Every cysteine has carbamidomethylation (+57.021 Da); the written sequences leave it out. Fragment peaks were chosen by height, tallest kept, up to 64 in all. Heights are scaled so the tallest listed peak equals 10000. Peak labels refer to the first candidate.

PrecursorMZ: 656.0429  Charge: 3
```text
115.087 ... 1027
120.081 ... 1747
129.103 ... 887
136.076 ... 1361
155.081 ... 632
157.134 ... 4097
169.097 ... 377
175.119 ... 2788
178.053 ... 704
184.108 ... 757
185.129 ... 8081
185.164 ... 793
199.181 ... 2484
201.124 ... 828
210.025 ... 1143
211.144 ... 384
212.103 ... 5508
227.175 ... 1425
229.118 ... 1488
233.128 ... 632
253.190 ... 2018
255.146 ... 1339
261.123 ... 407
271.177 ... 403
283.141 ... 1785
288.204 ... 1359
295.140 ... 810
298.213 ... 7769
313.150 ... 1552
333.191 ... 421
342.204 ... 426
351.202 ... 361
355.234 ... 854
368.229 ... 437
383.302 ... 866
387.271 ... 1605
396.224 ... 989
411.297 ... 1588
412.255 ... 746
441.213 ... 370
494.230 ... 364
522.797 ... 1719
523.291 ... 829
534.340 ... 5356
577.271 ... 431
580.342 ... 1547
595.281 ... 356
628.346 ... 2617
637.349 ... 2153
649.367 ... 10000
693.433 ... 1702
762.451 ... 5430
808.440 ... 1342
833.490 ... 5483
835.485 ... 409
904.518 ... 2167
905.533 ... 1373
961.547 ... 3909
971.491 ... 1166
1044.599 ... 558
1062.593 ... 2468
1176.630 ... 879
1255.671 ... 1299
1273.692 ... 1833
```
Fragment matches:
* 649.367 = y5
* 185.129 = b2
* 298.213 = b3
* 212.103 = int PN
* 833.490 = y7
* 762.451 = y6
* 534.340 = y4
* 157.134 = a2
* 961.547 = y9
* 175.119 = y1
* 628.346 = y12-H2O^2
* 199.181 = int LL-CO
* 1062.593 = b12
* 904.518 = b10
* 637.349 = y12^2
* 1273.692 = y12
* 283.141 = int APN
* 120.081 = immonium F
* 522.797 = y10-H2O^2
* 693.433 = b8
* 387.271 = y3
* 411.297 = b4
* 313.150 = int PNT
* 229.118 = int LD
* 227.175 = int LL
* 288.204 = y2
* 1255.671 = y12-H2O
* 1176.630 = y11
* 383.302 = a4
* 355.234 = int ALLG
* 523.291 = y10-NH3^2
* 201.124 = int LD-CO
* 295.140 = int PNT-H2O
* 184.108 = int PN-CO
* 155.081 = int GP
* 271.177 = y2-NH3
* 169.097 = int PA
Ranking:
#1 LALLGGPAPNTGAALDFVLR | 0.99
Modifications: none; Chemical formula: C90H148N24O25; Calculated monoisotopic mass: 1965.1047 Da; Intensity explained: 81%; Bonds covered: 15 of 19; Precursor neutral mass: 1965.107 Da; Residues whose order the peaks leave open: L1-A2, G5-A8

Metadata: The origin of the sample is Felis catus. Recorded for this sample: strain: domestic short hair; material: kidney; health: AA amyloidosis with renal failure; setting: animal shelter. For digestion, trypsin was used. Run on Q Exactive, fragmented with HCD.